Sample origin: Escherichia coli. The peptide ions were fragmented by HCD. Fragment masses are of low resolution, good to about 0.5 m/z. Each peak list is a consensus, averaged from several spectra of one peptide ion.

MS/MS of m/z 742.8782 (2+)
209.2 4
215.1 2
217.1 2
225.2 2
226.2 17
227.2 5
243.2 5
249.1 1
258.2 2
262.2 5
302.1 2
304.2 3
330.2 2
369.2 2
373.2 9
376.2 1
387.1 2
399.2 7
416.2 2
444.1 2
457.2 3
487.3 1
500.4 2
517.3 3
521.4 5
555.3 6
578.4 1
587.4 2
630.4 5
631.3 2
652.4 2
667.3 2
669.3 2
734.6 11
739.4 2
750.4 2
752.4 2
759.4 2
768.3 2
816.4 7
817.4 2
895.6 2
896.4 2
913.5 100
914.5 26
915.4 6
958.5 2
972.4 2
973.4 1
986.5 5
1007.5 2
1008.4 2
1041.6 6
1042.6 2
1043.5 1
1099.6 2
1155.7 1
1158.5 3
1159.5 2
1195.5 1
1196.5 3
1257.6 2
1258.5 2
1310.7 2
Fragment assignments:
302.1: a3
330.2: b3
457.2: y8^2
517.3: y4
521.4: y9^2
555.3: b5-NH3
630.4: y5
631.3: y5+i
652.4: b6-NH3
669.3: b6
816.4: y7
817.4: y7+i
896.4: y8-NH3
913.5: y8
914.5: y8+i
1041.6: y9
1042.6: y9+i
1310.7: b12
Interpretation: Q[Gln->pyro-Glu]AFNKPGELNIDR
Certainty: almost certain, 99%
Modifications: cyclisation to pyroglutamate on Q1
Protein match: DNA topoisomerase 1 (topA, P06612)
Location: 149-161
Protein's organism: Escherichia coli
Stretches of unproven order: Q1-F3, G7-E8, N10-D12